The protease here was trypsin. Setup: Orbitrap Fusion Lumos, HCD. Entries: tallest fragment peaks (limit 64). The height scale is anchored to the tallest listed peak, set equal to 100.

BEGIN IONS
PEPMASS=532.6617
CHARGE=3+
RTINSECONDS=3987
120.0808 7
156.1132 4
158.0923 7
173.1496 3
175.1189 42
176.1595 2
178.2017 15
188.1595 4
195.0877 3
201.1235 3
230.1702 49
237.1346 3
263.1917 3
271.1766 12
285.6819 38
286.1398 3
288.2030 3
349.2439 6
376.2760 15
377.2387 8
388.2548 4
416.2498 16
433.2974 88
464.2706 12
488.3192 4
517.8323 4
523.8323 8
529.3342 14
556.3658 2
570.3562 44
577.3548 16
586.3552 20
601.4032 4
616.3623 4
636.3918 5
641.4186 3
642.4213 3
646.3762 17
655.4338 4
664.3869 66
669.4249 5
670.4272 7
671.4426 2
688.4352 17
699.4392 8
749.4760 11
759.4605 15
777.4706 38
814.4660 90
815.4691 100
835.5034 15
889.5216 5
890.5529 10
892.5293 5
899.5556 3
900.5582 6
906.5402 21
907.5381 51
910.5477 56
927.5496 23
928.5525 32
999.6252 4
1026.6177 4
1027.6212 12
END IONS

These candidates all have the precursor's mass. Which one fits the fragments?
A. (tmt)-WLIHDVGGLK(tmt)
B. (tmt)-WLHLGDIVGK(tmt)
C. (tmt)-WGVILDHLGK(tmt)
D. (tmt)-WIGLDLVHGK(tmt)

D, namely (tmt)-WIGLDLVHGK(tmt). Matched ions (b and y): 4 for A, 4 for B, 3 for C and 12 for D.

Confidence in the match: confident, 99%
Fragment annotation:
230.17  intact tag
285.68  y3++
286.14  GLD internal
376.28  y1
388.25  a1
416.25  b1
433.30  y2
529.33  b2
570.36  y3
586.36  b3
669.42  y4
671.44  a4
699.44  b4
814.47  b5
899.56  a6
927.55  b6
1026.62  b7